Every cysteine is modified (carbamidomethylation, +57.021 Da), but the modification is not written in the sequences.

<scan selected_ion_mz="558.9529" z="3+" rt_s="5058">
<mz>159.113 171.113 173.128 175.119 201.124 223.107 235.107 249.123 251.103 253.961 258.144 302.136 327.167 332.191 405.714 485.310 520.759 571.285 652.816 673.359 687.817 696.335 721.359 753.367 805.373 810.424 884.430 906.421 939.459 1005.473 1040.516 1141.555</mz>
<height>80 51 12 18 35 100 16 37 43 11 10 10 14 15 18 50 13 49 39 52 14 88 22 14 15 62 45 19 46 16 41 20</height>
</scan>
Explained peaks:
| m/z | ion |
|---|---|
| 171.113 | b2 |
| 173.128 | internal-IS-CO |
| 201.124 | internal-IS |
| 223.107 | internal-SY-CO |
| 251.103 | internal-SY |
| 258.144 | y2-NH3 |
| 332.191 | y3 |
| 405.714 | y7(2+) |
| 520.759 | y9(2+) |
| 571.285 | y10(2+) |
| 652.816 | y11(2+) |
| 673.359 | y6 |
| 687.817 | y12-NH3(2+) |
| 696.335 | y12(2+) |
| 810.424 | y7 |
| 939.459 | y8 |
| 1040.516 | y9 |
| 1141.555 | y10 |
Proposed peptide: GLISYTTEHNLNGQK (99%)
Mods: none | Share of listed intensity explained: 66% | Bonds covered: 9 of 14 | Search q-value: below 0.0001 | Protein: Probable ferredoxin (PA1551, Q9I3G6) | Position in protein: 316-330 | Protein's organism: Pseudomonas aeruginosa | Observed mass: 1673.837 Da

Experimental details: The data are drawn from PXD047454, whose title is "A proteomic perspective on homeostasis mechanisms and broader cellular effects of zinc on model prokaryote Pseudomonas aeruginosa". The sample was taken from Pseudomonas aeruginosa PAO1. Recorded for this sample: material: cells; medium: M9 minimal medium; time: 16 h (mid-log phase). Digest: trypsin. The instrument in this experiment was Q Exactive.